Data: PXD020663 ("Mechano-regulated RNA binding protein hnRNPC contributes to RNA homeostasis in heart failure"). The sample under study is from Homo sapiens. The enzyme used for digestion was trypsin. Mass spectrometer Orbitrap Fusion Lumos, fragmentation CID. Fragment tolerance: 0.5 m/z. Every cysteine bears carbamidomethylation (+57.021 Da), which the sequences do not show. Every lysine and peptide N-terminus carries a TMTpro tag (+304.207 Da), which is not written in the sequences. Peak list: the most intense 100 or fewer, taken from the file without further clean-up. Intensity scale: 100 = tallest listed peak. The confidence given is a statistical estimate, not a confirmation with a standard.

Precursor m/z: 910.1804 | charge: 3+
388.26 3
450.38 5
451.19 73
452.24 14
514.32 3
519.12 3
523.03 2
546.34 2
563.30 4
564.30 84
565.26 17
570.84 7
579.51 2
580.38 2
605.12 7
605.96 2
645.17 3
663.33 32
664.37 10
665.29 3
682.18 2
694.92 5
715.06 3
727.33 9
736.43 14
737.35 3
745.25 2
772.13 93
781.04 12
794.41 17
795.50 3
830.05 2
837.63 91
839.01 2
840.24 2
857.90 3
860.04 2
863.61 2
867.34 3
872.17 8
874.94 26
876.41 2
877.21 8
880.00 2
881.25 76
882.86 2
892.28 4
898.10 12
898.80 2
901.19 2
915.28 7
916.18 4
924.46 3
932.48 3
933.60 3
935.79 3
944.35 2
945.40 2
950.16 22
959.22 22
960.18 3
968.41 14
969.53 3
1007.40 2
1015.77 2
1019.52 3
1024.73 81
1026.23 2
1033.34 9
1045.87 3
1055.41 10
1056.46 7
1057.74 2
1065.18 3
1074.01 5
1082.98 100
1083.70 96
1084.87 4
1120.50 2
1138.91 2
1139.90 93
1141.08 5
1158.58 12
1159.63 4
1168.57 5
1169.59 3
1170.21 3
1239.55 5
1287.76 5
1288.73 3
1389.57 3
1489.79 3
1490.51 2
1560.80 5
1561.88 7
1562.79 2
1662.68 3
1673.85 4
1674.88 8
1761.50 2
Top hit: TLPQEATIETTAISSSMVIK
Assignment confidence: 99%
Close rivals: n/a
Modifications: only the fixed ones
Calculated mass: 2727.5225 Da
Share of listed intensity explained: 73%
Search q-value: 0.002
Protein: Titin (TTN, Q8WZ42)
Location: 17491-17510
Precursor neutral mass: 2727.519 Da
Assignments: b18(2+) at 1082.98; b12-H2O(2+) at 772.13; b19(2+) at 1139.90; b13(2+) at 837.63; y2 at 564.30; b17-H2O(2+) at 1024.73; b14(2+) or y5 at 881.25; y1 at 451.19; y3 at 663.33; b16-H2O(2+) at 959.22; y2+i at 565.26; y4 at 794.41; y6 at 968.41; y1+i at 452.24; b11-H2O(2+) at 736.43; b12(2+) at 781.04; b8 at 1158.58; y7 at 1055.41; y3+i at 664.37; b4-NH3 at 727.33; b17(2+) at 1033.34; b14-H2O(2+) at 872.17; y7+i at 1056.46; y8 at 1168.57; b10(2+) at 694.92; b12 at 1560.80; y9 at 1239.55; b13 at 1673.85; b8+i at 1159.63; b15(2+) at 924.46; b11 at 1489.79; y8+i at 1169.59; y4+i at 795.50; y6+i at 969.53; b6 at 944.35